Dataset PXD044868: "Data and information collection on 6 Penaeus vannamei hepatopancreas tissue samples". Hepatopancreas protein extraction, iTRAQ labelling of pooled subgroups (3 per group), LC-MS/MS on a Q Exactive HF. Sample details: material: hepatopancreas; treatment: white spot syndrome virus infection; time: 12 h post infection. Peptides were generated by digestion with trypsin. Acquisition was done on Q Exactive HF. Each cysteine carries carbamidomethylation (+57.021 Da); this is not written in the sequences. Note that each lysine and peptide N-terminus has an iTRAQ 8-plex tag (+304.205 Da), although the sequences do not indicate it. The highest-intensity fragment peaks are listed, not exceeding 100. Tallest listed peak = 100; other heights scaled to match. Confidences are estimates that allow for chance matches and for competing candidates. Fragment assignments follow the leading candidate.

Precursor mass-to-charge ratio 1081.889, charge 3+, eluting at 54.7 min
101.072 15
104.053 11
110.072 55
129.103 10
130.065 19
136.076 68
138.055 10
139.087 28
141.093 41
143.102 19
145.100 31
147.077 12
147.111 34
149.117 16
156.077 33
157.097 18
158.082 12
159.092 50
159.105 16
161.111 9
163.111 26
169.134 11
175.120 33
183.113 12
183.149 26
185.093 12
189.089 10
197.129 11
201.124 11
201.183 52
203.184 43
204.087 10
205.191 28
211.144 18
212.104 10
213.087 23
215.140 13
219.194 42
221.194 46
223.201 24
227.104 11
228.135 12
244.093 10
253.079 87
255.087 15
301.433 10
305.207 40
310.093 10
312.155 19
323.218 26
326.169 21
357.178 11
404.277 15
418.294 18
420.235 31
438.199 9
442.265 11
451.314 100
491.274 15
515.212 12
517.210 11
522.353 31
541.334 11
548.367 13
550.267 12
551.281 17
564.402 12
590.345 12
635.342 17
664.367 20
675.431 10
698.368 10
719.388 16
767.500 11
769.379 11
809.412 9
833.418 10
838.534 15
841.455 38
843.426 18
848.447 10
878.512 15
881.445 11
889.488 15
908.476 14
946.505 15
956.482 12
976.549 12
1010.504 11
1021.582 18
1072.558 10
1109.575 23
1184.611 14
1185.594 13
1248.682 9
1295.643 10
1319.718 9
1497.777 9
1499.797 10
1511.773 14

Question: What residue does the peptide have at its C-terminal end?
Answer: Lysine (K)

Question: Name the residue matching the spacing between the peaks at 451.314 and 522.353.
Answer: The gap amounts to 71.039; the matching residue is alanine (A) at residue mass 71.037.

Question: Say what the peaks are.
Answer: 451.31 = y1 | 522.35 = y2 | 878.51 = y5 | 1248.68 = y8 | 1319.72 = y9 | 420.24 = b1 | 491.27 = b2 | 590.35 = b3 | 719.39 = b4 | 889.49 = b6 | 946.51 = b7 | 1109.58 = b8 | 1295.64 = b9 | 228.14 = internal GLG | 101.07 = imm Q | 104.05 = imm M | 136.08 = imm Y | 159.09 = imm W

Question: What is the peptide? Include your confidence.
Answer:
1) N[+0.9840]AVEGLGYWNQQMQAELQDQLAK - 99%

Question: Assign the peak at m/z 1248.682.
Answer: m/z 1248.682 = y8; the last 8 residues (ELQDQLAK), charge 1+.

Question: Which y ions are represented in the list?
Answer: y1, y2, y5, y8 and y9.

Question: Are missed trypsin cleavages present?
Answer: No, none.

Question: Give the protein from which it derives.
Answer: Alkaline phosphatase (A0A0M4FBH5), residues 58 to 80; it is shared, with other genes numbering 1.